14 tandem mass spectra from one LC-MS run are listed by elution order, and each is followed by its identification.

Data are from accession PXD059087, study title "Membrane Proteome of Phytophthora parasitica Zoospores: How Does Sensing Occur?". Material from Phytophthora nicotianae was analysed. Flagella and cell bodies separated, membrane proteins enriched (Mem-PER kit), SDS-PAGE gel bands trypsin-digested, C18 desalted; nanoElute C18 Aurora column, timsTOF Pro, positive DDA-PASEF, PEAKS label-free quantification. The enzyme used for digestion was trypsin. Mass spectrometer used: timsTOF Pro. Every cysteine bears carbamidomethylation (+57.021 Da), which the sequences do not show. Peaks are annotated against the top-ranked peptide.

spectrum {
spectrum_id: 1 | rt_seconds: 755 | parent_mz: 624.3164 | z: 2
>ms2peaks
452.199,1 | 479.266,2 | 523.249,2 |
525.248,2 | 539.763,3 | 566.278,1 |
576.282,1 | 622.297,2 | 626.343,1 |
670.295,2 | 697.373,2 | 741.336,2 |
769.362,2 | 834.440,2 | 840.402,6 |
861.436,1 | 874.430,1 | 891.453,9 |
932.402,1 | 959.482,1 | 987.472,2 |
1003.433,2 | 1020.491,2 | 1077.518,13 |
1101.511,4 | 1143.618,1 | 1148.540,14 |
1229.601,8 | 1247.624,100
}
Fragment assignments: y4 = 479.266, y6 +AF = 697.373, y7 +H = 834.440, y8 +G = 891.453, y9 +E = 1020.491, y10 +G = 1077.518, y11 +A = 1148.540, b7 = 622.297, b8 +F = 769.362, b9 +A = 840.402, b10 +F = 987.472, b11 +N = 1101.511, y8-17 = 874.430, a10 = 959.482, precursor = 1247.624
Call: VAGEGHAFAFNK 0.99
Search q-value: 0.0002

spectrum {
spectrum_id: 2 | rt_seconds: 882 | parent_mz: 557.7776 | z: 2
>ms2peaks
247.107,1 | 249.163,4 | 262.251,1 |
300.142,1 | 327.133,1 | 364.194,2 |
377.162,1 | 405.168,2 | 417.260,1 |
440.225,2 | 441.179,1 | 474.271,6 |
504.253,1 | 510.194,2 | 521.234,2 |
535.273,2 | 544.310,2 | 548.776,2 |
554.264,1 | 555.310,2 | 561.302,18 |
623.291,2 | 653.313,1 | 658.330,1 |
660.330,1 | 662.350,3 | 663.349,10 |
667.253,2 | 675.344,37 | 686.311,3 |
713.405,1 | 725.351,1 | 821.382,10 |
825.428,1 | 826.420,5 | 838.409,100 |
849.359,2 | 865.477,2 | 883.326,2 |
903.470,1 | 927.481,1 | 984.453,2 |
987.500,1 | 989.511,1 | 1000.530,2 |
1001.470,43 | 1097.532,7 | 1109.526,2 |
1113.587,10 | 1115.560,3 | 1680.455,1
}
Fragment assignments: y4 = 474.271, y5 +S = 561.302, y6 +N = 675.344, y7 +Y = 838.409, y8 +Y = 1001.470, b3 +IYY = 440.225, b4 +N = 554.264, y7-17 = 821.382, y8-17 = 984.453, b5-18 = 623.291, a2 = 249.163, precursor-18^2+ = 548.776, YY internal = 327.133, YYN internal = 441.179
Call: IYYNSGLER 0.99
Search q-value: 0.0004

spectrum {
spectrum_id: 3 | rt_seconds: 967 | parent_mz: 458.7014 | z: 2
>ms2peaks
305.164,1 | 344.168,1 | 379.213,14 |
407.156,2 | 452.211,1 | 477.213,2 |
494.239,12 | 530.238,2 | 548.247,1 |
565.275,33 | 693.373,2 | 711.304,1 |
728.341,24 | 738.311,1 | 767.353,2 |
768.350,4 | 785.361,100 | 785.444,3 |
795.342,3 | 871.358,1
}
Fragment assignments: y3 +GFR = 379.213, y4 +D = 494.239, y5 +A = 565.275, y6 +Y = 728.341, y7 +G = 785.361, y2-17 = 305.164, y4-17 = 477.213, y5-17 = 548.247, y6-17 = 711.304, y7-18 = 767.353, GYAD internal = 407.156
Call: MGYADGFR 0.99
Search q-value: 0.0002
Protein's organism: Phytophthora nicotianae

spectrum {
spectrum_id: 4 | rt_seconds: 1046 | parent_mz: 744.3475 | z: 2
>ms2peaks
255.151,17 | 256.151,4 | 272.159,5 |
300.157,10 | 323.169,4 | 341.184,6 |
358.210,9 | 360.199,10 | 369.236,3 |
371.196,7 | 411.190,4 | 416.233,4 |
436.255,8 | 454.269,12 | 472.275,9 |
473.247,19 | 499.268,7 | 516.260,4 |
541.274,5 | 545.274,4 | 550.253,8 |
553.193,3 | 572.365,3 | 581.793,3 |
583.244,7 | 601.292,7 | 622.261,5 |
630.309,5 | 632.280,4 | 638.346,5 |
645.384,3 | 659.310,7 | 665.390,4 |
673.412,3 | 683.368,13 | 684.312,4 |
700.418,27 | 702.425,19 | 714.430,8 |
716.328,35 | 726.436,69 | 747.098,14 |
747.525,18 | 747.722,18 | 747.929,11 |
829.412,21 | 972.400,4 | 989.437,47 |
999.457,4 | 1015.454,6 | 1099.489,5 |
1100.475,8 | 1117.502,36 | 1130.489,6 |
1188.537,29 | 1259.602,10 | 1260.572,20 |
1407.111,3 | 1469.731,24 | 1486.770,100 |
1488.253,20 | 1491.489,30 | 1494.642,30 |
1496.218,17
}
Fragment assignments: y3 +PNK = 358.210, y4 +D = 473.247, y5 +Q = 601.292, y6 +D = 716.328, y7 +L = 829.412, y8 +C = 989.437, y9 +Q = 1117.502, y10 +A = 1188.537, b3 +DLA = 300.157, b4 +A = 371.196, b9 = 1015.454, b10 +D = 1130.489, y3-17 = 341.184, y8-17 = 972.400, y9-18 = 1099.489, y9-17 = 1100.475, y9-18^2+ = 550.253, a3 = 272.159
Call: DLAAQCLDQDPNK 0.99
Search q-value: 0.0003

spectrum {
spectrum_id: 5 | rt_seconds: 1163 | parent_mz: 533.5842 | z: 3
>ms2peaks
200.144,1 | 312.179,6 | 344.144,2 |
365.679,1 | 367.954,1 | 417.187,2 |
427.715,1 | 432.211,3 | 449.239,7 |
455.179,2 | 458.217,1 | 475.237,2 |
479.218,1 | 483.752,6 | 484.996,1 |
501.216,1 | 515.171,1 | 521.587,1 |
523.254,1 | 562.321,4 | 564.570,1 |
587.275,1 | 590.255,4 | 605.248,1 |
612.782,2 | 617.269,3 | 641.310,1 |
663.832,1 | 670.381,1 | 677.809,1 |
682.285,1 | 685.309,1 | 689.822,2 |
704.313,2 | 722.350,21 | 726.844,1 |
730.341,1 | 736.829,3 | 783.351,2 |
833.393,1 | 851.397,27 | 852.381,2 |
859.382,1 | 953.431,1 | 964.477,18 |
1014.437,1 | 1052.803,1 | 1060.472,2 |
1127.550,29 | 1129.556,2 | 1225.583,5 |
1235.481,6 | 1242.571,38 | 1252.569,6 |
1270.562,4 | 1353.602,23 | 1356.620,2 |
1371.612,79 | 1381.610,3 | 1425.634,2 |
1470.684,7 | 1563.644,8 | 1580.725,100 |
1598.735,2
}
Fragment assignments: y2 +HR = 312.179, y3 +H = 449.239, y4 +L = 562.321, y5 +C = 722.350, y6 +E = 851.397, y7 +L = 964.477, y8 +Y = 1127.550, y9 +D = 1242.571, y10 +E = 1371.612, y11 +V = 1470.684, y3-17 = 432.211, y6-18 = 833.393, y9-18^2+ = 612.782, y10-18 = 1353.602, y11-18^2+ = 726.844, b4-17 = 455.179, b6-18 = 730.341, b7-18 = 859.382, b11-17^2+ = 704.313, precursor = 1598.735, VED internal = 344.144
Call: QVEDYLECLHHR 0.99
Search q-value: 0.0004
Protein's organism: Phytophthora nicotianae

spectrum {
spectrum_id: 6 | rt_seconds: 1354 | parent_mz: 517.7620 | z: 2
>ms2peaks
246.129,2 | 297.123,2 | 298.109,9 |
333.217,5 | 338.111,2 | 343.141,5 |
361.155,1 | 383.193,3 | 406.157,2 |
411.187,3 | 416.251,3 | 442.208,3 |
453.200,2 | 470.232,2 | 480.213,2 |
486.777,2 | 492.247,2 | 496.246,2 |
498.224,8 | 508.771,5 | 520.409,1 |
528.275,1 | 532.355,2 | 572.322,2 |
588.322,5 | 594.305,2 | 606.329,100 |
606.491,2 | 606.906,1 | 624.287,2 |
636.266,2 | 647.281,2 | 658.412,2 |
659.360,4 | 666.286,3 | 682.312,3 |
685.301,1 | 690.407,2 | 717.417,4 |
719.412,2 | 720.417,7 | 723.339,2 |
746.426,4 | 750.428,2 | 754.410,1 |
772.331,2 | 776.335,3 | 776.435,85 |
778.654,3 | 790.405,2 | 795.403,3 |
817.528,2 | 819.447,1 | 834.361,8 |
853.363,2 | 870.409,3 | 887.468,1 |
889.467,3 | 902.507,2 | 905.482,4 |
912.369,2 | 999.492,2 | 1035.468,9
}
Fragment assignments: y3 +SVK = 333.217, y5 +SW = 606.329, y6 +L = 719.412, y7 +G = 776.435, y8 +E = 905.482, y5-18 = 588.322, y8-18 = 887.468, b3-18 = 298.109, b4-18 = 411.187, b5-18 = 498.224, b8-18 = 870.409, SWS-18 internal = 343.141, SWS internal = 361.155
Call: EEGLSWSVK 0.99
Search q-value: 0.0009

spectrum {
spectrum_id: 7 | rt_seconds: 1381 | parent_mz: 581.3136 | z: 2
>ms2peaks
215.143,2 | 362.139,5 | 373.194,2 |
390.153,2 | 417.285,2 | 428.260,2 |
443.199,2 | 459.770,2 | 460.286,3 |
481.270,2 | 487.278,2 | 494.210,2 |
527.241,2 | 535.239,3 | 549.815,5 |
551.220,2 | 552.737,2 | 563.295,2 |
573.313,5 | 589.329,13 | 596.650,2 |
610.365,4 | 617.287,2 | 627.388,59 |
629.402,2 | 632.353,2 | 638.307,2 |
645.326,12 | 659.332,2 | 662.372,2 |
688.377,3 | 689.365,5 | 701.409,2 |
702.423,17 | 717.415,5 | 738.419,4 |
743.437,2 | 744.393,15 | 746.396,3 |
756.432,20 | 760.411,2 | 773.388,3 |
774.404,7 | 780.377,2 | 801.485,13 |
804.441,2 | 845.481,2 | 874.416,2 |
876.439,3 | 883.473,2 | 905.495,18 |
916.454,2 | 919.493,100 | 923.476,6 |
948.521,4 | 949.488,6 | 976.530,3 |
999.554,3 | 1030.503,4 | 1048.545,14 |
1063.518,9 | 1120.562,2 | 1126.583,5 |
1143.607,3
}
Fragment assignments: y6 = 627.388, y7 +E = 756.432, y8 +Y = 919.493, y9 +E = 1048.545, b4 = 535.239, b8 = 916.454, y6-17 = 610.365, y7-18 = 738.419, y9-18 = 1030.503, a2 = 215.143
Call: LEYEPNLGVK 0.99
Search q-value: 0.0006
Probably co-isolated: VDM[+15.9949]VIESVVR (2+, m/z 581.81): b3 = 362.139, y6 = 702.423, y7 = 801.485, y8 = 948.521

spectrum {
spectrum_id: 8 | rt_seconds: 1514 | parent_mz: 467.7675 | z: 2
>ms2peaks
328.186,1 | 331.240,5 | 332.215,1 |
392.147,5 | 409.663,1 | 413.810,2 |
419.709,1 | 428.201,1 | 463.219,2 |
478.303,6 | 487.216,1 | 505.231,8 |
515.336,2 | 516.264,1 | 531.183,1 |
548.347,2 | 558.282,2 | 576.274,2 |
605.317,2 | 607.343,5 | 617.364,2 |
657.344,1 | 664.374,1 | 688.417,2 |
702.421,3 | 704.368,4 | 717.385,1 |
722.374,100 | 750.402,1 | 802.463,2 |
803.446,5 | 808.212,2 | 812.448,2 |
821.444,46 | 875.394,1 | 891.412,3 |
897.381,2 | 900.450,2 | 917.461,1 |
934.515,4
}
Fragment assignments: y4 = 478.303, y5 +E = 607.343, y6 +D = 722.374, y7 +V = 821.444, b3 +LVD = 328.186, b6 +EFL = 717.385, y6-18 = 704.368, DEF internal = 392.147, DEFL internal = 505.231
Call: LVDEFLAK 0.99
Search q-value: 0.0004

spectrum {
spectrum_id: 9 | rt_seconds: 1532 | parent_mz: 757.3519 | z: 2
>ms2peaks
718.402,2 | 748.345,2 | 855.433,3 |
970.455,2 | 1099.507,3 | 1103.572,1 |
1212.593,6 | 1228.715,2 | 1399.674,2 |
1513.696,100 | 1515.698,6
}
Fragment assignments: y7 = 855.433, y8 +D = 970.455, y9 +E = 1099.507, y10 +L = 1212.593, precursor-18^2+ = 748.345, precursor = 1513.696
Call: DWLEDHEEATLR 0.90
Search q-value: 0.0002

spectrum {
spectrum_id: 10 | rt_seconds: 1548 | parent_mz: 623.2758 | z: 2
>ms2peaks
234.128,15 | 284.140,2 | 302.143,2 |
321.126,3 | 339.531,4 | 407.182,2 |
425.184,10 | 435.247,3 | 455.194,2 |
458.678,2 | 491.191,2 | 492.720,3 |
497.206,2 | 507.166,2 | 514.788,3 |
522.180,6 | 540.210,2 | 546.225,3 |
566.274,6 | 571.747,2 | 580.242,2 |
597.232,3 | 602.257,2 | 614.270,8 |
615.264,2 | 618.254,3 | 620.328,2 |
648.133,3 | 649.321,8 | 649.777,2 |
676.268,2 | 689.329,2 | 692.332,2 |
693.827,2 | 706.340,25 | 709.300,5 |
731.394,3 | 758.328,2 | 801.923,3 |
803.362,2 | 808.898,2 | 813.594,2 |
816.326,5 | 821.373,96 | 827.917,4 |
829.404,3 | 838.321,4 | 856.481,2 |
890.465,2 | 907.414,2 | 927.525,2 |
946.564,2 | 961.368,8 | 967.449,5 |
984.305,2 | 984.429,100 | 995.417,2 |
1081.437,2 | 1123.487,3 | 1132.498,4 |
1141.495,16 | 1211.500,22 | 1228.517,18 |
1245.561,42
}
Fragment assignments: y5 = 649.321, y6 +G = 706.340, y7 +D = 821.373, y8 +Y = 984.429, y8^2+ = 492.720, b3 +NFY = 425.184, b4 +D = 540.210, b5 +G = 597.232, y7-18 = 803.362, b6-18 = 676.268, b9-18 = 1081.437, precursor-18^2+ = 614.270
Call: NFYDGPFEEK 0.90
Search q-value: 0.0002

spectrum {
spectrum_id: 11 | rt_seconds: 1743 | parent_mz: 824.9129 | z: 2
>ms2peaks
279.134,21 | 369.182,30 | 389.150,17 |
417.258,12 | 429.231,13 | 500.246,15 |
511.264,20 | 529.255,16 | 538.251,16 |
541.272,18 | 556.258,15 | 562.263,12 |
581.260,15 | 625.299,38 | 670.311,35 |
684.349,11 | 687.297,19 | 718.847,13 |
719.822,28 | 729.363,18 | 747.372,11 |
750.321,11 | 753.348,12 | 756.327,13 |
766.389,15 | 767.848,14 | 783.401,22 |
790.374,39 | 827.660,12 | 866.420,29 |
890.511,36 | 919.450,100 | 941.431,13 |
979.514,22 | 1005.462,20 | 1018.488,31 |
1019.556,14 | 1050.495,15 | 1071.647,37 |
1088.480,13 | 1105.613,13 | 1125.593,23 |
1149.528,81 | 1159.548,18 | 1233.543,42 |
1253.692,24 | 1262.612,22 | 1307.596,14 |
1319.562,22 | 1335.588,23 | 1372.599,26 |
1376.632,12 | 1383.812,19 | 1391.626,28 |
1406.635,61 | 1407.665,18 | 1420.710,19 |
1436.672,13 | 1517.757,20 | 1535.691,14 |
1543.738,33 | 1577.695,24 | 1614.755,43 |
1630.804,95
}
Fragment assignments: y4 = 538.251, y6 +QS = 753.348, y7 +I = 866.420, y8 +I = 979.514, y13 = 1436.672, y13^2+ = 718.847, b7 = 670.311, b8 +I = 783.401
Call: VLDGNGNIIQSEFDK 0.90
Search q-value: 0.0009

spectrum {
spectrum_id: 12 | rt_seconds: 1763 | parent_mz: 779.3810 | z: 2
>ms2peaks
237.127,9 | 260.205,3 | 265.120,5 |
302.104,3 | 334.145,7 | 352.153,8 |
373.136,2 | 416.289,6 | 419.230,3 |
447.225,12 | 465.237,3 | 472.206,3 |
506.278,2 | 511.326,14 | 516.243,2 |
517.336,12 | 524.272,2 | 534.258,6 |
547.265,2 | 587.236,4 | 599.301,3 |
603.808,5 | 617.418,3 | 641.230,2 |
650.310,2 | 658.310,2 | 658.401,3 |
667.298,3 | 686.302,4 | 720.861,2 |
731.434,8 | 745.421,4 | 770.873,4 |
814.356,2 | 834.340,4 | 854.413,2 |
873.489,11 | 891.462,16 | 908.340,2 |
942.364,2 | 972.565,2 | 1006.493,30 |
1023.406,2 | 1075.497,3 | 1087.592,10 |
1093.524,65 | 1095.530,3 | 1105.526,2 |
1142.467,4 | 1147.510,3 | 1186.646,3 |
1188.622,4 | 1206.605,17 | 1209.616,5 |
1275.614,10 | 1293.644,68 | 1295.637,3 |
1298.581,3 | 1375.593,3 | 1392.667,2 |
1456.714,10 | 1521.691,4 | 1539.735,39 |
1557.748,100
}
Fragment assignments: y4 = 416.289, y5 +T = 517.336, y7 +DV = 731.434, y8 +C = 891.462, y9 +D = 1006.493, y10 +S = 1093.524, y10^2+ = 547.265, y11 +L = 1206.605, y11^2+ = 603.808, y12 +S = 1293.644, y13 +Y = 1456.714, b2 +TY = 265.120, b3 +S = 352.153, b4 +L = 465.237, b6 +SD = 667.298, b8 +CD = 942.364, b10 +VT = 1142.467, b3-18 = 334.145, b4-18 = 447.225, b5-18 = 534.258, b9-18 = 1023.406, a2 = 237.127, precursor-17^2+ = 770.873, precursor = 1557.748
Call: TYSLSDCDVTGVLK 0.99
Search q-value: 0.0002
Probably co-isolated: DADAVDVQSFPPVAK (2+, m/z 779.89): b4 = 373.136, b5 = 472.206, y5 = 511.326, b6 = 587.236, b7 = 686.302, y8 = 873.489, y11 = 1186.646

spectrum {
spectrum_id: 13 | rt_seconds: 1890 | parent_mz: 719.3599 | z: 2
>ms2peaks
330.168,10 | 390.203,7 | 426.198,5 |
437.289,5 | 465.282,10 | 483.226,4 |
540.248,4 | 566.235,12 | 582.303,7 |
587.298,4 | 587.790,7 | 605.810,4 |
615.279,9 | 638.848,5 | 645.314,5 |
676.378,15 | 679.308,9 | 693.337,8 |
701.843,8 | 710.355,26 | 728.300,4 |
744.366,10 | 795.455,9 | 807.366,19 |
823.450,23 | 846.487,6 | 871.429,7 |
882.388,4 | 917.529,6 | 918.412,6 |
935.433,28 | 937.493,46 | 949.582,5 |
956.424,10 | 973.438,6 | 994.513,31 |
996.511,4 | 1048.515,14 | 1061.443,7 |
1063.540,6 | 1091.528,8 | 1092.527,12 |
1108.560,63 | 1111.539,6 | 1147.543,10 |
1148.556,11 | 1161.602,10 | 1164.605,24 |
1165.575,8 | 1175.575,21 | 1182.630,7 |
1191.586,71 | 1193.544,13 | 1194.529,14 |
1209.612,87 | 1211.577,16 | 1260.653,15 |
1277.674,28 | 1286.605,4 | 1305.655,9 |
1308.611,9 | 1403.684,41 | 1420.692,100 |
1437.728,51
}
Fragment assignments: y4 = 566.235, y5 +L = 679.308, y6 +Q = 807.366, y7 +Q = 935.433, y8 +I = 1048.515, y9 +L = 1161.602, b3 +EFL = 390.203, y7-64 = 871.429, y7-17 = 918.412, precursor-18^2+ = 710.355
Call: EFLIQQLDEM[+15.9949]R 0.90
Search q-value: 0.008

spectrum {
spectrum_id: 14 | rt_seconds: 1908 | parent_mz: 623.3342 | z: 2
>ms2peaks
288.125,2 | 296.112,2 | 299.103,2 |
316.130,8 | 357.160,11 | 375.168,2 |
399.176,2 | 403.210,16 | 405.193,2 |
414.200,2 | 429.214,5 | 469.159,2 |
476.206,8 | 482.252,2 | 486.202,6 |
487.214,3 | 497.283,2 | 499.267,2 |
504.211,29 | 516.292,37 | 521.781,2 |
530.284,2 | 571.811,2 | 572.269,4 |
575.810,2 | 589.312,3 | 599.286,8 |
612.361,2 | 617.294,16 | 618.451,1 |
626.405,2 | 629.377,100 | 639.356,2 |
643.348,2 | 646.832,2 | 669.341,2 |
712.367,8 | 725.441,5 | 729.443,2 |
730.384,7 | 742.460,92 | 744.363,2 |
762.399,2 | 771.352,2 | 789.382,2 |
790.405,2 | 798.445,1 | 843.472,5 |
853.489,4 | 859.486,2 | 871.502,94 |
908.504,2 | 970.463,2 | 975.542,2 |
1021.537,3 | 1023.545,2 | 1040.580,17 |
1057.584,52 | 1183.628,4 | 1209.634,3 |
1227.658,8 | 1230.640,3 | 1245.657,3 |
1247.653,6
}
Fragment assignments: y3 +NNR = 403.210, y4 +L = 516.292, y5 +L = 629.377, y6 +I = 742.460, y7 +E = 871.502, y8 +W = 1057.584, b3 +STW = 375.168, b4 +E = 504.211, b5 +I = 617.294, b6 +L = 730.384, b7 +L = 843.472, y4-17 = 499.267, y6-17 = 725.441, y7-18 = 853.489, b3-18 = 357.160, b4-18 = 486.202, b5-18 = 599.286, b6-18 = 712.367, precursor = 1245.657, WE internal = 316.130, WEI internal = 429.214
Call: STWEILLNNR 0.99
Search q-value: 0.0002